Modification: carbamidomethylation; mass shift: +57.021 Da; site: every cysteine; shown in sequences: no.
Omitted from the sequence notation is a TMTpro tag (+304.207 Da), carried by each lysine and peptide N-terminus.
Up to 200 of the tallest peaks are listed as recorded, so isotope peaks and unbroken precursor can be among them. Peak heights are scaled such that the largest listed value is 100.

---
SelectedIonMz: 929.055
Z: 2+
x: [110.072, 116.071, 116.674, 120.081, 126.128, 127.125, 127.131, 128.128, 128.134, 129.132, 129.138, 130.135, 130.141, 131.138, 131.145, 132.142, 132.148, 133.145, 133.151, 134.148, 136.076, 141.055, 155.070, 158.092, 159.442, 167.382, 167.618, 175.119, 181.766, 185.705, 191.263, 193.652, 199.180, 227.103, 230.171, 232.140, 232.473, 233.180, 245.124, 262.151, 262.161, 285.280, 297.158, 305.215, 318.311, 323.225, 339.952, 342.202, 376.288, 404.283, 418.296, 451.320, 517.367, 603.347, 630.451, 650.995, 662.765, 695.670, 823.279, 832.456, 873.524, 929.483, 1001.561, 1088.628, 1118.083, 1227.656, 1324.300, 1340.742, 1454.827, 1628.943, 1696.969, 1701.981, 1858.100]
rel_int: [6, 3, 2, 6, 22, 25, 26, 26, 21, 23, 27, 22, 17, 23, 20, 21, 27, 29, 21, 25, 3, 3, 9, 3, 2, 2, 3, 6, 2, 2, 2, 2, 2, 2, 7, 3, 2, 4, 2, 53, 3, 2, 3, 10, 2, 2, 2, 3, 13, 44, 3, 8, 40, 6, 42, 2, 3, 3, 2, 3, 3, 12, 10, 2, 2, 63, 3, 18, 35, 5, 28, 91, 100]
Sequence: VIIPEAVVEILDSR (confidence 0.99)
Modifications: only the fixed ones | Explained intensity: 64% | Cleavages seen: 7 of 13 | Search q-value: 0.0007 | Species: Python bivittatus | Neutral mass: 1856.095 Da | Order taken from the database: P4-E5, A6-E9, I10-D12
Annotated peaks: y1 at 175.119; y2 at 262.151; y5 at 603.347; y9 at 1001.561; y11 at 1227.656; y12 at 1340.742; b1 at 404.283; b2 at 517.367; b3 at 630.451; y1-NH3 at 158.092; y2-NH3 at 245.124; a1 at 376.288; PE internal at 227.103; VEI internal at 342.202; cleaved tag at 305.215; reporter ion at 126.128; reporter ion at 127.125; reporter ion at 127.131; reporter ion at 128.128; reporter ion at 128.134; reporter ion at 129.132; reporter ion at 129.138; reporter ion at 130.135; reporter ion at 130.141; reporter ion at 131.138; reporter ion at 131.145; reporter ion at 132.142; reporter ion at 132.148; reporter ion at 133.145; reporter ion at 133.151; reporter ion at 134.148

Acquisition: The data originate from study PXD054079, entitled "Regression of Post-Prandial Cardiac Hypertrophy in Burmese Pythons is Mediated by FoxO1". Biological source: Python bivittatus. Conditions of this sample: material: heart ventricle tissue; mixed: pooled feeding timepoints (TMT multiplex). Enzyme used for proteolysis: trypsin. The data come from Q Exactive HF-X. Fragments with a clear isotope pattern were recalculated as singly charged ions.